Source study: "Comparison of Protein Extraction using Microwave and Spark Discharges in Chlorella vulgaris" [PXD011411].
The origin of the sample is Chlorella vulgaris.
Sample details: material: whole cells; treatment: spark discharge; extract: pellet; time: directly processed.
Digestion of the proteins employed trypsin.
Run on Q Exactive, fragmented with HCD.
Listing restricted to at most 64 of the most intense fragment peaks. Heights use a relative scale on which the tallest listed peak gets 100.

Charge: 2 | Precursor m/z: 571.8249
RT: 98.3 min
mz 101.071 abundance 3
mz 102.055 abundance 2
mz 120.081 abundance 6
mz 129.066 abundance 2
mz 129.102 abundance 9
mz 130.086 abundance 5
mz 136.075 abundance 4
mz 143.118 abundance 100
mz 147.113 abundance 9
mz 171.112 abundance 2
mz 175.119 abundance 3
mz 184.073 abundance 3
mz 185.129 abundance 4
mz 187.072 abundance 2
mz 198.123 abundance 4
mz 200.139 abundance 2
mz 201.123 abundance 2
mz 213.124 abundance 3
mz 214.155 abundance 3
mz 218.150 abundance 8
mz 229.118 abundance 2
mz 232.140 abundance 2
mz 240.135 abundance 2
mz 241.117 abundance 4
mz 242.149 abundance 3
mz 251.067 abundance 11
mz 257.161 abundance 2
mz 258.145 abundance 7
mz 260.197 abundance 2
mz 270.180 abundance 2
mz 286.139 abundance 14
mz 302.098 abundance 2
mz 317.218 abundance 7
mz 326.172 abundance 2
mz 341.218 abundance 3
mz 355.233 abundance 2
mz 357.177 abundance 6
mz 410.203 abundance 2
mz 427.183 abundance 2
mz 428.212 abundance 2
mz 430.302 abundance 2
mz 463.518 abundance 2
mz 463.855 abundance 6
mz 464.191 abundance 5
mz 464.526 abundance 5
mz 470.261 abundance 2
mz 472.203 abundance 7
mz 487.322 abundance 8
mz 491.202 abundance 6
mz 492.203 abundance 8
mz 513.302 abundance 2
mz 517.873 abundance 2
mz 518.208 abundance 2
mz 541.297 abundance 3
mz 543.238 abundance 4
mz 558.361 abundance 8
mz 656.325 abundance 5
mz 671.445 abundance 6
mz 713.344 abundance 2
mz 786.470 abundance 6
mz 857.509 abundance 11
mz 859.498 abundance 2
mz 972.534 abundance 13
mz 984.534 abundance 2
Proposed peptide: (cam)-IDADLAGLVAK (0.90)
Modifications: carbamidomethylation on the N-terminus; Chemical formula: C50H87N13O17; Mass error: +0.8 ppm; Intensity explained: 70%; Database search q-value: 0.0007; Precursor neutral mass: 1141.635 Da; Order not fixed by the main ion series: none
Peak labels:
101.071 → int. AG-CO
129.066 → int. AG
129.102 → y1-H2O
130.086 → y1-NH3
143.118 → a1
147.113 → y1
171.112 → b1
185.129 → int. LA
187.072 → int. DA
200.139 → y2-H2O
201.123 → y2-NH3
218.150 → y2
229.118 → int. DL
242.149 → int. LAG
258.145 → a2
270.180 → int. GLV
286.139 → b2
302.098 → int. DAD
317.218 → y3
341.218 → int. AGLV
355.233 → int. LAGL
357.177 → b3
430.302 → y4
472.203 → b4
487.322 → y5
558.361 → y6
656.325 → b6
671.445 → y7
713.344 → b7
786.470 → y8
857.509 → y9
972.534 → y10